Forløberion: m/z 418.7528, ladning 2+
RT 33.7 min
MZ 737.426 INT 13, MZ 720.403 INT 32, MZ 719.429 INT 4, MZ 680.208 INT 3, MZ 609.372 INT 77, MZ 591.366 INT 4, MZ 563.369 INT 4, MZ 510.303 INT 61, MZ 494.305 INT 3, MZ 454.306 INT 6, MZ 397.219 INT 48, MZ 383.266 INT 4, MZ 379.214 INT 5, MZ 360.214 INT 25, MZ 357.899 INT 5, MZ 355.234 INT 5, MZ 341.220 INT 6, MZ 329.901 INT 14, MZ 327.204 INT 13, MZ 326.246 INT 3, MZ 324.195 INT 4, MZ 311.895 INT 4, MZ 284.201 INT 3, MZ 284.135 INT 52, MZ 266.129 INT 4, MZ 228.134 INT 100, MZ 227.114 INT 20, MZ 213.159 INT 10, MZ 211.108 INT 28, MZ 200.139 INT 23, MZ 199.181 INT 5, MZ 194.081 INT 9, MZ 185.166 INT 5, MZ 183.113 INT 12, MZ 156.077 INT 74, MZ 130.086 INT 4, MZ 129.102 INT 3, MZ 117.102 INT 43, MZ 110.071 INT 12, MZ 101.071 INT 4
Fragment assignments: y1 at 156.077; y2 at 227.114; y3 at 284.135; y4 at 397.219; y5 at 510.303; y6 at 609.372; y7 at 737.426; b2 at 228.134; b3 at 327.204; y7-NH3 at 720.403; b2-NH3 at 211.108; a2 at 200.139; VL-CO internal at 185.166; VL internal at 213.159; VLL internal at 326.246; QVL internal at 341.220; LLGA internal at 355.234; VLLG internal at 383.266; imm. Q at 101.071; imm. H at 110.071
Interpretation: VQVLLGAH
How sure: 0.99
Formula: C38H65N11O10
Calculated monoisotopic mass: 835.4916 Da
Mass error: -0.6 ppm
Source protein: Complement factor D (CFD, P00746)
Protein positions: 76-83
Protein's organism: Homo sapiens

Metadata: Taxon: Homo sapiens. Note that fragmentation was by HCD.